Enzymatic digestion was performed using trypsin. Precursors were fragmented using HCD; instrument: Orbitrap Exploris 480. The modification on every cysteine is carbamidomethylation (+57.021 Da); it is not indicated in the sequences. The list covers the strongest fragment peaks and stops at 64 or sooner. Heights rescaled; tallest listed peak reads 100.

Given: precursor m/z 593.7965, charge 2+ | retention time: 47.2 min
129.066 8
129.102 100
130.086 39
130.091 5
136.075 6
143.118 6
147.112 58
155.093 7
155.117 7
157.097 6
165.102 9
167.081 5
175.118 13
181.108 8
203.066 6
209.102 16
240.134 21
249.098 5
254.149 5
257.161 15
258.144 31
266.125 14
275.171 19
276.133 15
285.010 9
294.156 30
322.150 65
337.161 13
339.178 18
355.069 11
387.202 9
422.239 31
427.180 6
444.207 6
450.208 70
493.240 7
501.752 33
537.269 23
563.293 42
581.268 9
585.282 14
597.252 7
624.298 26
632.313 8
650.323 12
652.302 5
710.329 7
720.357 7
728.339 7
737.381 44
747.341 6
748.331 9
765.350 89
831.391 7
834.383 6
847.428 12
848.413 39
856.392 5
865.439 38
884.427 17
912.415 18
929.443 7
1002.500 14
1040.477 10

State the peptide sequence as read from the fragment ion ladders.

The neutral mass calculated from the precursor m/z 593.7965 and charge 2+ is 1185.578 Da.

y ladder from the C-terminus, baseline water + proton = 19.018:
y1 147.112: +128.094 = K
y2 275.171: +128.059 = Q
y3 422.239: +147.068 = F
y4 537.269: +115.030 = D
y5 624.298: +87.029 = S
y6 737.381: +113.083 = L/I
y7 865.439: +128.058 = Q
y8 1002.500: +137.061 = H
Remaining mass between the last y ion and MH+: 184.09 = tentatively P + S, order unknown

The b ladder begins at 1.007 (a proton) and is read from the N-terminus:
b ion 322.150: +321.143 = unidentified residues
b ion 450.208: +128.058 = Q
b ion 563.293: +113.085 = L/I
b ion 650.323: +87.030 = S
b ion 765.350: +115.027 = D
b ion 912.415: +147.065 = F
b ion 1040.477: +128.062 = Q
Gap from the last b ion to MH+ - H2O: 128.10 = K

Result: [184.09 Da]HQLSDFQK, incomplete where a mass is shown. Leu and Ile weigh the same, so both are written L.

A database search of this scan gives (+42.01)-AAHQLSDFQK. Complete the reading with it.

184.09 Da is (+42.01)-AA, whose residues add up to 184.085.
Its calculated mass is 1185.578 Da, and the precursor gives 1185.578.

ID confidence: confident, 99%
Explained peaks: 129.102 = y1-18 | 130.086 = y1-17 | 147.112 = y1 | 157.097 = a2 | 167.081 = b2-18 | 181.108 = int(AH-28) | 203.066 = int(SD) | 209.102 = int(AH) | 257.161 = y2-18 | 258.144 = y2-17 | 266.125 = int(HQ) | 275.171 = y2 | 276.133 = int(FQ) | 294.156 = a3 | 322.150 = b3 | 337.161 = int(AHQ) | 422.239 = y3 | 444.207 = int(QLSD) | 450.208 = b4 | 493.240 = y8-17^2 | 501.752 = y8^2 | 537.269 = y4 | 563.293 = b5 | 585.282 = parent-17^2 | 624.298 = y5 | 632.313 = b6-18 | 650.323 = b6 | 720.357 = y6-17 | 737.381 = y6 | 747.341 = b7-18 | 748.331 = b7-17 | 765.350 = b7 | 847.428 = y7-18 | 848.413 = y7-17 | 865.439 = y7 | 884.427 = a8 | 912.415 = b8 | 1002.500 = y8 | 1040.477 = b9